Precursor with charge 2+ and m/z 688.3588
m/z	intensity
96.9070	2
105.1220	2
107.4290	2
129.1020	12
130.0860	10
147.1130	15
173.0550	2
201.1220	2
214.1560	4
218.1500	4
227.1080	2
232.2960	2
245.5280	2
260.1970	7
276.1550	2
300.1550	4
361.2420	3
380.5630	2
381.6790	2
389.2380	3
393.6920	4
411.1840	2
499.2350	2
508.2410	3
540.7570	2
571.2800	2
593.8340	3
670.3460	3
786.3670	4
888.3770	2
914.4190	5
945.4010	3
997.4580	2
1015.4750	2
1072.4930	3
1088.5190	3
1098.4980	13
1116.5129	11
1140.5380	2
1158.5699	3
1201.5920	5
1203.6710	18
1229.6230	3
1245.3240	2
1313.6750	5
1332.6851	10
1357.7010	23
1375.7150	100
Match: (carb)-ELRENTQTTIK, 85%
Modifications: carbamylation on the N-terminus | Formula: C56H98N18O22 | Calculated monoisotopic mass: 1374.7103 Da | Precursor error: -5.3 ppm | Share of listed intensity explained: 69% | Cleavages seen: 7 of 10 | Measured neutral mass: 1374.703 Da
Peak labels: y1-H2O (129.1020); y1-NH3 (130.0860); y1 (147.1130); b1 (173.0550); y2 (260.1970); y3 (361.2420); b6(2+) (393.6920); b8-H2O(2+) (499.2350); b8(2+) (508.2410); b4 (571.2800); y10-NH3(2+) (593.8340); b6 (786.3670); b7 (914.4190); b8-H2O (997.4580); b8 (1015.4750); b9-H2O (1098.4980); b9 (1116.5129); y10 (1203.6710); b10 (1229.6230); parent (1375.7150)

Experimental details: The sample analysed here came from Rattus norvegicus. Digested with trypsin. Instrument = Q Exactive.